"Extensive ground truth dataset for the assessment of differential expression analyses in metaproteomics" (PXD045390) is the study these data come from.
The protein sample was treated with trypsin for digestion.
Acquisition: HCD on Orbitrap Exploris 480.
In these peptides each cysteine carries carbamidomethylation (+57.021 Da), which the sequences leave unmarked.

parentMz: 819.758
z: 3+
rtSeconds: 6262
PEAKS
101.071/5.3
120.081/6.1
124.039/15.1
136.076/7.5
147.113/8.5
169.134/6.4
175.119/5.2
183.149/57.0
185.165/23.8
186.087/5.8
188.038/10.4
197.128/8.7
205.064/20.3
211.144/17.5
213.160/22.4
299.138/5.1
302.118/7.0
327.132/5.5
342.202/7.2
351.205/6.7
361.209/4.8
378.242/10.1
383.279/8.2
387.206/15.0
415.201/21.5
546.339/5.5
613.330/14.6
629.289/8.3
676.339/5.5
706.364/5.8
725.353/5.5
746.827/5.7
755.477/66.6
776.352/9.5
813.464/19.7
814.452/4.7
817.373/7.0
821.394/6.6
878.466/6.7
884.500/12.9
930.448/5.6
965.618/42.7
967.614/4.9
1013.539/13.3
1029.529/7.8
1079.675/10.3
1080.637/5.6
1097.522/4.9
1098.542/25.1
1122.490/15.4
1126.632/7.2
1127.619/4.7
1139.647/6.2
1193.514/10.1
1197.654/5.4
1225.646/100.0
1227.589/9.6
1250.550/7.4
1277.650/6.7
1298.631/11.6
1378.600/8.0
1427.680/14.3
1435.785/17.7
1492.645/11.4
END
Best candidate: RIIYCDEGDAGQNPLPVLSAIR
Estimated probability: 99%
PTMs: only the fixed ones
Molecular formula: C106H173N31O34S
Cleavages seen: 11 of 21
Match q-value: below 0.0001
Matched peaks: 175.12 -> y1 | 755.48 -> y7 | 378.24 -> y7(2+) | 965.62 -> y9 | 1079.68 -> y10 | 383.28 -> b3 | 546.34 -> b4 | 706.36 -> b5 | 821.39 -> b6 | 1122.49 -> b9 | 1193.51 -> b10 | 1250.55 -> b11 | 1378.60 -> b12 | 1492.65 -> b13 | 746.83 -> b13(2+) | 101.07 -> Q immonium | 136.08 -> Y immonium